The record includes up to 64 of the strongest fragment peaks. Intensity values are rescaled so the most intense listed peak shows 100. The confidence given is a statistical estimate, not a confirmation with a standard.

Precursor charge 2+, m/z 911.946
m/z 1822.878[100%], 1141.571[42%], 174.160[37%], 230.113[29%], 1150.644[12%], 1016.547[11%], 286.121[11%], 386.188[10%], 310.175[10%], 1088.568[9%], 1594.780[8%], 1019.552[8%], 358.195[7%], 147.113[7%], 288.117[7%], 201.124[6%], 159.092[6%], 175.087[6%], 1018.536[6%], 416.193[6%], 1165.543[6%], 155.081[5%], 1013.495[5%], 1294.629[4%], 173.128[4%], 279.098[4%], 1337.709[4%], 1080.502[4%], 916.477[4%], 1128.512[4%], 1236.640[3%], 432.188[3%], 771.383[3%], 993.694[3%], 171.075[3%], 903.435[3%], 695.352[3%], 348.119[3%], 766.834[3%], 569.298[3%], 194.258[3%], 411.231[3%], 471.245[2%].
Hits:
1. IDDVERAVDDAVNTYK | 0.90
Modified residues: none | Elemental formula: C77H123N21O30 | Theoretical neutral mass: 1821.8745 Da | Bond coverage: 6 of 15 | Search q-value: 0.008 | Observed mass: 1821.877 Da | Residues the ladder does not order: I1-D2, D3-D9, A11-N13
Assigned peaks: 147.113 y1, 310.175 y2, 411.231 y3, 1594.780 y14, 1013.495 b9, 1128.512 b10, 201.124 a2, 903.435 p-NH3++, 1822.878 p

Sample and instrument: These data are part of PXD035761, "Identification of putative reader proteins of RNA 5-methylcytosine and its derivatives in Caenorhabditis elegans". Sample organism: Caenorhabditis elegans. Recorded for this sample: material: whole worm lysate, RNA bait pulldown; time: gravid adult; medium: NGM plates with E. coli HB101. Proteins were proteolysed with trypsin. Acquired on Q Exactive. These are deconvoluted peaks, so an ion of higher charge, the precursor included, can appear at its 1+ m/z.